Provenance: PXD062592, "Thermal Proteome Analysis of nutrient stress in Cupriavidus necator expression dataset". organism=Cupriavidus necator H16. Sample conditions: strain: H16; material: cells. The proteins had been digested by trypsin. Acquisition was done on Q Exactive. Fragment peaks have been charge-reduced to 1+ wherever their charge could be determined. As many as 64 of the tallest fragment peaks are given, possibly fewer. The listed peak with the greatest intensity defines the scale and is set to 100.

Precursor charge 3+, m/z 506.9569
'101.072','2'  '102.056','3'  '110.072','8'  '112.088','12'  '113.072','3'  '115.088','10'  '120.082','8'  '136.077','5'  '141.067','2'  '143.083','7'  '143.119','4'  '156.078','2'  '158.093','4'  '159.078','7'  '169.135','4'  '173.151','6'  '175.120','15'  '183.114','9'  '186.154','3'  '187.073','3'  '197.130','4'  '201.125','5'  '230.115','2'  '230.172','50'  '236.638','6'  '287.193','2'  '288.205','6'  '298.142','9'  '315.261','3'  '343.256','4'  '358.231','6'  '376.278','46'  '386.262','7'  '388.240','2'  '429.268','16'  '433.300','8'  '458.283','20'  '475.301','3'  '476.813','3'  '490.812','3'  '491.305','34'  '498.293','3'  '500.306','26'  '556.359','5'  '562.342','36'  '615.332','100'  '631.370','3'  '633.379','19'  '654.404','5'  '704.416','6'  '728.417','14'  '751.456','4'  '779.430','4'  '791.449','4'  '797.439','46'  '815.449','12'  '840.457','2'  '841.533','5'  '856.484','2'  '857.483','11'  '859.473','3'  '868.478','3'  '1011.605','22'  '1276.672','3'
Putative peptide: [TMT6plex]-GAAADLSAAADK[TMT6plex] (99%)
Formula: C59[13C]8H113N15[15N]2O22
Theoretical neutral mass: 1517.8455 Da
Mass error: +2.2 ppm
Intensity explained: 67%
Backbone bonds with an ion: 11 of 11
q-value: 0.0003
Precursor neutral mass: 1517.849 Da
Specificity: one end was not made by the enzyme
Order not fixed by the main ion series: none
Fragment annotation:
m/z 615.332: b5
m/z 230.172: whole tag
m/z 376.278: y1
m/z 797.439: b7-H2O
m/z 562.342: y3
m/z 491.305: y2
m/z 500.306: b4
m/z 633.379: y4
m/z 429.268: b3
m/z 728.417: b6
m/z 815.449: b7
m/z 115.088: int AA-CO
m/z 183.114: int LS-H2O
m/z 159.078: int SA
m/z 143.083: int AA
m/z 704.416: y5
m/z 358.231: b2
m/z 201.125: int LS
m/z 791.449: y6
m/z 187.073: int AD
m/z 868.478: b8-H2O
m/z 287.193: b1
m/z 230.115: int SAA
m/z 141.067: int SA-H2O